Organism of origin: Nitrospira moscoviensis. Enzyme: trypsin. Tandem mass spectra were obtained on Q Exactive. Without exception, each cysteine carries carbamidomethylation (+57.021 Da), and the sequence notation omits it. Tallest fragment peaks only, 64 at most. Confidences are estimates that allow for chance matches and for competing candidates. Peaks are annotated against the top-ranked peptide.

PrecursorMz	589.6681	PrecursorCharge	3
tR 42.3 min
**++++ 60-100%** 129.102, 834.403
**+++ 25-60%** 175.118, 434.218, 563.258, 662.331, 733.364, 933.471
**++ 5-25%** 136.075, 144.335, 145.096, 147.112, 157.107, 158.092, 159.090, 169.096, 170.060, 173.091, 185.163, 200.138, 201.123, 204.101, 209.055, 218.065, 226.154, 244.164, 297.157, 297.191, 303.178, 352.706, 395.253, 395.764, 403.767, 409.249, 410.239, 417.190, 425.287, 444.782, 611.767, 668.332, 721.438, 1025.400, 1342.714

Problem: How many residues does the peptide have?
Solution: The peptide is 17 residues long.

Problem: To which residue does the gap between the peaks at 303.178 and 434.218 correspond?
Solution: The match is methionine (M): gap 131.040, residue mass 131.040.

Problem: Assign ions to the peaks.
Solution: 145.096 int(TA-CO) | 157.107 y1-H2O | 158.092 y1-NH3 | 169.096 int(PA) | 173.091 int(TA) | 175.118 y1 | 200.138 int(AK) | 201.123 int(VT) | 226.154 b2 | 297.157 int(PAQ) | 297.191 b3 | 303.178 y3 | 352.706 b7-NH3^2 | 409.249 b8-NH3^2 | 410.239 int(PAQL) | 417.190 y4-NH3 | 425.287 b4 | 434.218 y4 | 563.258 y5 | 662.331 y6 | 721.438 b7 | 733.364 y7 | 834.403 y8 | 933.471 y9 | 1342.714 y13

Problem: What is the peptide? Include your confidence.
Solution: KPAKPAQLVTAVEMGAR (confidence 99%)